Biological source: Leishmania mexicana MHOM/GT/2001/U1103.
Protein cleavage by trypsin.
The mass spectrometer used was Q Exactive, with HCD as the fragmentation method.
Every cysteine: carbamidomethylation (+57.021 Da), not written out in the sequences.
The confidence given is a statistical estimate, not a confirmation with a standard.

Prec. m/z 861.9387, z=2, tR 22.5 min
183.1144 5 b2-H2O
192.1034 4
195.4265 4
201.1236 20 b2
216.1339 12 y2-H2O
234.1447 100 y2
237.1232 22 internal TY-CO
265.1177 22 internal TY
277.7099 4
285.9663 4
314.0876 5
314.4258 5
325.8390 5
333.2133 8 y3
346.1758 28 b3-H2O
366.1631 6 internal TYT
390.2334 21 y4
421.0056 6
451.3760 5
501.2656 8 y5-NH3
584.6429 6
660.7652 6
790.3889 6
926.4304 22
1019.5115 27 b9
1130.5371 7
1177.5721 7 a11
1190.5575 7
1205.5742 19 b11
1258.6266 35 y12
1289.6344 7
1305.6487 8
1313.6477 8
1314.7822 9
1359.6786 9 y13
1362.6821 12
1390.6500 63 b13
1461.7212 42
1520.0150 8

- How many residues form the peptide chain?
  16 residues.

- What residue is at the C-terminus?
  Lysine [K].

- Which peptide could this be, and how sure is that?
  1) VTYTPVRSDGEQGVSK (99%)

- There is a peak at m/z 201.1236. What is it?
  m/z 201.1236 = b2; the first 2 residues (VT), charge 1+.

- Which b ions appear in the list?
  b2, b9, b11 and b13.

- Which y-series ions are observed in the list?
  y2, y3, y4, y12 and y13.

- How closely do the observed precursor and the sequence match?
  m/z (calc) = 861.9365; error = +2.6 ppm.